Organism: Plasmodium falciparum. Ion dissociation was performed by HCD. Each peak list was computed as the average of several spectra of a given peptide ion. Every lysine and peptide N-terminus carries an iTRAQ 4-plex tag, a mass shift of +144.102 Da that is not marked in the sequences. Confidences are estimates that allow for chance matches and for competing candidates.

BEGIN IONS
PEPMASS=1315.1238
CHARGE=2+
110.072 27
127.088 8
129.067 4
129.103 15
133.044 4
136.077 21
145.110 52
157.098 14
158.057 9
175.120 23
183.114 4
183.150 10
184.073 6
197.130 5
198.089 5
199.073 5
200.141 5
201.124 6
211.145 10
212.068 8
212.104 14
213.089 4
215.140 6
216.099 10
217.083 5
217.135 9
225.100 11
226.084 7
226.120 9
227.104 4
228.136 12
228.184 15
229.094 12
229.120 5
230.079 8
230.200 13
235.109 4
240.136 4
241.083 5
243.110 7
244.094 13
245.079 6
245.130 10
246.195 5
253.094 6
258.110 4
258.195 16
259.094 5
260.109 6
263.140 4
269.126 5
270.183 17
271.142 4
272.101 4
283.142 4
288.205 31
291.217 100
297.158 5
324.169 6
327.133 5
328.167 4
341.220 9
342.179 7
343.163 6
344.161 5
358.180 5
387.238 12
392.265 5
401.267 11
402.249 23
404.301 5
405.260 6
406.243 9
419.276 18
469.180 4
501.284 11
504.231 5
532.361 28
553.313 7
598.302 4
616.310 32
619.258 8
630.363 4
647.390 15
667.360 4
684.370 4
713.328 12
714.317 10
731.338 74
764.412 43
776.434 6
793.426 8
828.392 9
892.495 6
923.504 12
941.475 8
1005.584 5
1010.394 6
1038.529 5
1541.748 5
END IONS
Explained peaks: {"y1 +K": 291.217, "y2 +Q": 419.276, "y3 +I": 532.361, "y4 +D": 647.390, "y5 +E": 776.434, "y6 +F": 923.504, "y7 +D": 1038.529, "y11": 1541.748, "b1 +I": 258.195, "b2 +E": 387.238, "b3 +N": 501.284, "b4 +D": 616.310, "b5 +D": 731.338, "b6 +P": 828.392, "b7 +L": 941.475, "y2-H2O": 401.267, "y2-NH3": 402.249, "y4-NH3": 630.363, "b4-H2O": 598.302, "b5-H2O": 713.328, "b5-NH3": 714.317, "a1": 230.200, "int PLM[Oxidation]": 358.180, "int PFMQ": 504.231, "int PFMQD": 619.258, "whole tag": 145.110}
Ranked matches:
- IENDDPLM[Oxidation]PFMQDFEDIQK (fairly high, 95%)
Mods: oxidation on M8
Explained intensity: 44%